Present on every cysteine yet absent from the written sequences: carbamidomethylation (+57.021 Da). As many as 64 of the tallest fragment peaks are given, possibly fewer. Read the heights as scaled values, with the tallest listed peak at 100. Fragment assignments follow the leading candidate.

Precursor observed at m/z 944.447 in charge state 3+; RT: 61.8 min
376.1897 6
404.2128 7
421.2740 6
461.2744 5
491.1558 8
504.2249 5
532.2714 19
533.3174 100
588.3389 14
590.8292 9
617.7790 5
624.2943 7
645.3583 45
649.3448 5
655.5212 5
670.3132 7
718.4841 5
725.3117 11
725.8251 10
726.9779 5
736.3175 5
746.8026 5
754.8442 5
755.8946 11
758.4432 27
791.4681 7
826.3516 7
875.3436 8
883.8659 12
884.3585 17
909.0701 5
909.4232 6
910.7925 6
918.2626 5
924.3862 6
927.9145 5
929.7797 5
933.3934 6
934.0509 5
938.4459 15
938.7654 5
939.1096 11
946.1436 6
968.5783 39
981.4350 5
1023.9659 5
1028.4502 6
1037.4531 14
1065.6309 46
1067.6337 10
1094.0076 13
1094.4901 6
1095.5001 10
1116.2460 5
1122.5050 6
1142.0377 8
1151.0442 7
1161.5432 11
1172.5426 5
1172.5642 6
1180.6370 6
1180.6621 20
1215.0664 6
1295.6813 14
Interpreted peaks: y3 +EQK 404.2128; y4 +Q 532.2714; y5 +L 645.3583; y6 +I 758.4432; y8 +PI 968.5783; y9 +P 1065.6309; y9 2+ 533.3174; y10 +D 1180.6621; y10 2+ 590.8292; y11 +D 1295.6813; y13 2+ +QS 755.8946; y15 2+ +FC 909.4232; y18 2+ +CHE 1122.5050; b3 +LFD 376.1897; b5 +LV 588.3389; b9 1161.5432; b11 2+ +CQ 725.3117; b13 2+ +SD 826.3516; b14 2+ +D 883.8659; b17 2+ +PPI 1037.4531; b18 2+ +I 1094.0076; b14-NH3 2+ 875.3436; b17-H2O 2+ 1028.4502; b19-NH3 2+ 1142.0377; parent-H2O 3+ 938.4459; parent-NH3 3+ 938.7654; int(CQSD) 491.1558
First choice: LFDLVCHEFCQSDDPPIILQEQK
Probability: 99%
Elemental formula: C125H191N31O40S2 | Calculated monoisotopic mass: 2830.3306 Da | Measured neutral mass: 2830.319 Da | Peptide ends: one end was not made by the enzyme

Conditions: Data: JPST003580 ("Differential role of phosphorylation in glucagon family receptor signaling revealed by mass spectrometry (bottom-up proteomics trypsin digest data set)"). The sample analysed here came from Homo sapiens. Sample details: strain: FreeStyle 293-F; material: cells; treatment: glucagon (1-29); dose: 1 µM; time: 10 min. Enzyme: trypsin.